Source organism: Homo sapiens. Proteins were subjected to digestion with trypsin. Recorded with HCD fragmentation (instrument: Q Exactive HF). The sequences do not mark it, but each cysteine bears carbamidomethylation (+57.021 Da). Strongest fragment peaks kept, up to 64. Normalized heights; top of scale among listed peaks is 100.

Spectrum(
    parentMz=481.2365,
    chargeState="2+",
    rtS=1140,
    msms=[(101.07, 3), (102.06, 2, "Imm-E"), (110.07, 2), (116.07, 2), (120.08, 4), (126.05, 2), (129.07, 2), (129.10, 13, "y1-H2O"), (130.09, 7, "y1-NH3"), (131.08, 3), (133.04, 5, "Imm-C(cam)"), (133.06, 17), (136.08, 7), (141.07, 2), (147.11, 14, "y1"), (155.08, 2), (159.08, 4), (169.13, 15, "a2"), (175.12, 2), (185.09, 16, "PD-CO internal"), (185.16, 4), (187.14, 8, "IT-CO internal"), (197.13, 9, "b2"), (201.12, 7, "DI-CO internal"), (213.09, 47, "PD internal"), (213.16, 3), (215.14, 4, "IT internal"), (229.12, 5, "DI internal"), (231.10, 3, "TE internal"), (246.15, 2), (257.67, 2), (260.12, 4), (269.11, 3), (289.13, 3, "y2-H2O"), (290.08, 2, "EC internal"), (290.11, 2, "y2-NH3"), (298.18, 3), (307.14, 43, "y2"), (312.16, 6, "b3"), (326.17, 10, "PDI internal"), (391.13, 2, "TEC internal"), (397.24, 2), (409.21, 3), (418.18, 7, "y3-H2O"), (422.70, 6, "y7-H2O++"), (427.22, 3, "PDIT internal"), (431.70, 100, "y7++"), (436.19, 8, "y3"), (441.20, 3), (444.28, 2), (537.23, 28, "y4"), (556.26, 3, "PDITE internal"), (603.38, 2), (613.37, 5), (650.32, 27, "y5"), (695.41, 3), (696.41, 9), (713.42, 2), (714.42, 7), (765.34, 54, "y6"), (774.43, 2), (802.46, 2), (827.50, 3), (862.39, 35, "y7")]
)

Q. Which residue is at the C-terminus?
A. Lysine, symbol K.

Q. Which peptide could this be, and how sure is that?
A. VPDITECK, probability 0.99

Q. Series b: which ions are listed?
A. b2 and b3.

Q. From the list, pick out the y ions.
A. y1, y2, y3, y4, y5, y6 and y7.